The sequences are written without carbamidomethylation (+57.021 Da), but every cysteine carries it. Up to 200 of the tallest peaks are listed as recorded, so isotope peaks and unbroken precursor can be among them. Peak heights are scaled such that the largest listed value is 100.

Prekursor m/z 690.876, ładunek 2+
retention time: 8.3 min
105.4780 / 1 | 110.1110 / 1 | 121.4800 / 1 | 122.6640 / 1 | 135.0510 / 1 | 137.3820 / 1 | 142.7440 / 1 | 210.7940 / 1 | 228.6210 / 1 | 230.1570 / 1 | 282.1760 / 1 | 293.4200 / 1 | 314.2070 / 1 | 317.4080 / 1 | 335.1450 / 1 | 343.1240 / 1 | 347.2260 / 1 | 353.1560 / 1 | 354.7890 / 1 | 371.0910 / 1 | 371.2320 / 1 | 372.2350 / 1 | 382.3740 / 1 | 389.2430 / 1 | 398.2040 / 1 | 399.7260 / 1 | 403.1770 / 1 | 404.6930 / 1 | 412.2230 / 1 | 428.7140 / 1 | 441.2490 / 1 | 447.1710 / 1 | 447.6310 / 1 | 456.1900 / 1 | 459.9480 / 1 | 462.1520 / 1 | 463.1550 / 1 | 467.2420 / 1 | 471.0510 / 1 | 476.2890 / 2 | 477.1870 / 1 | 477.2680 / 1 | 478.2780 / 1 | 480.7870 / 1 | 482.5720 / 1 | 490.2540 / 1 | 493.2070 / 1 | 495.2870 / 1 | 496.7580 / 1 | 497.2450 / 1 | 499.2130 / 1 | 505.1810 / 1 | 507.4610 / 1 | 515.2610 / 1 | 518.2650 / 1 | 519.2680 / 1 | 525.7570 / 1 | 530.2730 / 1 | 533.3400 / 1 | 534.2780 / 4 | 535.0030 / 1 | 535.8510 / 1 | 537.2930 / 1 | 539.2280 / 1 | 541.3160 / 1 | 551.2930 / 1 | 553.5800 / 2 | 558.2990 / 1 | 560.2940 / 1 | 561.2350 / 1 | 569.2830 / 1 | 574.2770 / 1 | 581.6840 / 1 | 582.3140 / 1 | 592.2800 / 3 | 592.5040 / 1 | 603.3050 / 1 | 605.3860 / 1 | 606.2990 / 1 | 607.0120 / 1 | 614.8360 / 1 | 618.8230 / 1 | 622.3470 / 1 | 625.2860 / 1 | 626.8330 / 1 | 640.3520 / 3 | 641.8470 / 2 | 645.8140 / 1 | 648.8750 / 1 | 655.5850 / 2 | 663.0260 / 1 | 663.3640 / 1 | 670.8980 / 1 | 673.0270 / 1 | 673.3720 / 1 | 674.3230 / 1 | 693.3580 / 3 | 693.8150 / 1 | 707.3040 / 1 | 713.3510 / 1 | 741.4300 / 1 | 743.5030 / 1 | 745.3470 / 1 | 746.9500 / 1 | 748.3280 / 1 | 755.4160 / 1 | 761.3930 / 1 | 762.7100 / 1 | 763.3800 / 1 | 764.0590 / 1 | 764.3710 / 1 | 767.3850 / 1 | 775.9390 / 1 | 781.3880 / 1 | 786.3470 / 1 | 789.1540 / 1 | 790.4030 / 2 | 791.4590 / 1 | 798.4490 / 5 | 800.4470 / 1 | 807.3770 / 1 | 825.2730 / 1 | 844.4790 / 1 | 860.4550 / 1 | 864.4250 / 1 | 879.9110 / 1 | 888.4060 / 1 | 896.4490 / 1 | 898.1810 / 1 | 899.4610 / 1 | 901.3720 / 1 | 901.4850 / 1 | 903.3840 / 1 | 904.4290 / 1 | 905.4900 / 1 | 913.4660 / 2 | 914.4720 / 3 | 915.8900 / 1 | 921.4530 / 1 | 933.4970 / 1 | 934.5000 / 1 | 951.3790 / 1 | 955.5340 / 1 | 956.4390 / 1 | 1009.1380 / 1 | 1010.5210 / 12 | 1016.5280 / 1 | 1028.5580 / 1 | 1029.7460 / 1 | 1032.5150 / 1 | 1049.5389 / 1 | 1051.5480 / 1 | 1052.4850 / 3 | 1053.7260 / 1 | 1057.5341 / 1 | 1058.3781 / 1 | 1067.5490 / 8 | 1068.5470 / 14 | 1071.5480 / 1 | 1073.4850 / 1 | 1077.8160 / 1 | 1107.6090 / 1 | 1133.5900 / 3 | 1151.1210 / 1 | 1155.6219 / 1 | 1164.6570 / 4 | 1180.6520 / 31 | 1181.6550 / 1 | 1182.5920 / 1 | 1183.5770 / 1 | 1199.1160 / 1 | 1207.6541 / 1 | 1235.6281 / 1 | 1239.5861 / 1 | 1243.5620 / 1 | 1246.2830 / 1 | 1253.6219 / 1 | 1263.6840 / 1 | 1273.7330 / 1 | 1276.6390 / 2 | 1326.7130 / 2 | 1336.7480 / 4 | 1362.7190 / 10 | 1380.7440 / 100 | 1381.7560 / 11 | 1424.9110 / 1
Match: TVIGPDGHKEVTK
Confidence in the match: 99%
Modified residues: none; Calculated monoisotopic mass: 1379.7409 Da; Explained intensity: 60%; Species: Homo sapiens; Observed mass: 1379.737 Da; Residues the ladder does not order: H8-K9, T12-K13
Interpreted peaks: b3+ = 314.2070, y3+ = 347.2260, b4+ = 371.2320, b4+ iso1 = 372.2350, y7++ = 399.7260, y9-H2O++ = 496.7580, y9-NH3++ = 497.2450, y10-NH3++ = 525.7570, y10++ = 534.2780, b11-H2O++ = 558.2990, y11-NH3++ = 582.3140, y12++ = 640.3520, y6+ = 741.4300, y7+ = 798.4490, y8-NH3+ = 896.4490, b9+ = 905.4900, y8+ = 913.4660, y9+ = 1010.5210, b10-H2O+ = 1016.5280, y10-H2O+ = 1049.5389, y10+ = 1067.5490, b11+ = 1133.5900, y11+ = 1180.6520, y11+ iso1 = 1181.6550, p+ = 1380.7440, p+ iso1 = 1381.7560

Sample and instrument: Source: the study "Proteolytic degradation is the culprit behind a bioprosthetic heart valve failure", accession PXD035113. The sample derives from Homo sapiens. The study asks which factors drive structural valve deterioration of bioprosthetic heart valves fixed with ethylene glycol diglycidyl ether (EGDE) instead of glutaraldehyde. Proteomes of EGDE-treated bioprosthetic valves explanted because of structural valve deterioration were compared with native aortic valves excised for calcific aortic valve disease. Proteins were subjected to digestion with trypsin. Instrument: maXis.